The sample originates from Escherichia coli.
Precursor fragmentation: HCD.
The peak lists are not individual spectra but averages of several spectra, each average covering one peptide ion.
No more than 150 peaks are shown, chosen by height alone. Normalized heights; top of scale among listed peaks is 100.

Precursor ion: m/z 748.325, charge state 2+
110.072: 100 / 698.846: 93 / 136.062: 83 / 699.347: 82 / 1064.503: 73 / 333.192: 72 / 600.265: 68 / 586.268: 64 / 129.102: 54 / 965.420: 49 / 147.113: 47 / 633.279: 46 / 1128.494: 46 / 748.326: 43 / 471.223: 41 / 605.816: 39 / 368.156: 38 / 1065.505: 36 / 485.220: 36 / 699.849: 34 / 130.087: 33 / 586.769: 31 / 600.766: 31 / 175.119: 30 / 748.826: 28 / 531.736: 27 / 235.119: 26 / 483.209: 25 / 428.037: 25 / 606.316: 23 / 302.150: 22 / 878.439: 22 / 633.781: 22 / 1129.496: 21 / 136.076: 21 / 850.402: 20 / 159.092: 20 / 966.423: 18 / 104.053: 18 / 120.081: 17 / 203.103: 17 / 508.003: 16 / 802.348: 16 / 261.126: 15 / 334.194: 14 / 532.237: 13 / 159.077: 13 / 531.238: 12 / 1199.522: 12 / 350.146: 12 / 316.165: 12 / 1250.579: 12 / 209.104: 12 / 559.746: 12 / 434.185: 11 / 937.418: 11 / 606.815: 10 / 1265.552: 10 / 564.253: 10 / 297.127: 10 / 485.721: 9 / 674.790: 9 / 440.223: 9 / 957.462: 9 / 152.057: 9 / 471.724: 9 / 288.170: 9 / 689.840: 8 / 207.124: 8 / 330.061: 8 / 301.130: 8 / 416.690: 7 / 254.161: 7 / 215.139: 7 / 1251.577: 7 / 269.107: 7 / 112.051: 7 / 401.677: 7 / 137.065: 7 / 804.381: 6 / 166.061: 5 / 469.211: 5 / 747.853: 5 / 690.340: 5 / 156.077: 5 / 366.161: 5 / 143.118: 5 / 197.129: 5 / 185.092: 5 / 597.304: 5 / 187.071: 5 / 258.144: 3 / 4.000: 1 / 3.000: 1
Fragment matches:
| m/z | ion |
|---|---|
| 297.127 | y2+ +MF |
| 434.185 | y3+ +H |
| 850.402 | y6+ +RYP |
| 1128.494 | y8+ +YD |
| 1265.552 | y9+ +H |
| 633.279 | y9++ |
| 368.156 | b3+ +TEH |
| 802.348 | b6+ +YDR |
| 401.677 | b6++ |
| 965.420 | b7+ +Y |
| 483.209 | b7++ |
| 531.736 | b8++ +P |
| 1199.522 | b9+ +H |
| 600.265 | b9++ |
| 350.146 | b3-H2O+ |
| 203.103 | a2+ |
| 937.418 | a7+ |
| 748.326 | precursor++ |
| 366.161 | internal PHM |
| 104.053 | immonium M |
| 110.072 | immonium H |
| 120.081 | immonium F |
| 136.076 | immonium Y |
| 532.237 | b8++ 13C |
| 600.766 | b9++ 13C |
| 633.781 | y9++ 13C |
| 748.826 | precursor++ 13C |
| 966.423 | b7+ 13C |
| 1129.496 | y8+ 13C |
Leading candidate: TEHYDRYPHMF [0.99]
Mods: none; Chemical formula: C68H90N18O19S; Bond coverage: 7 of 10; From protein: Dipeptide transport ATP-binding protein DppF (dppF, P37313); Residues: 152-162; Organism: Escherichia coli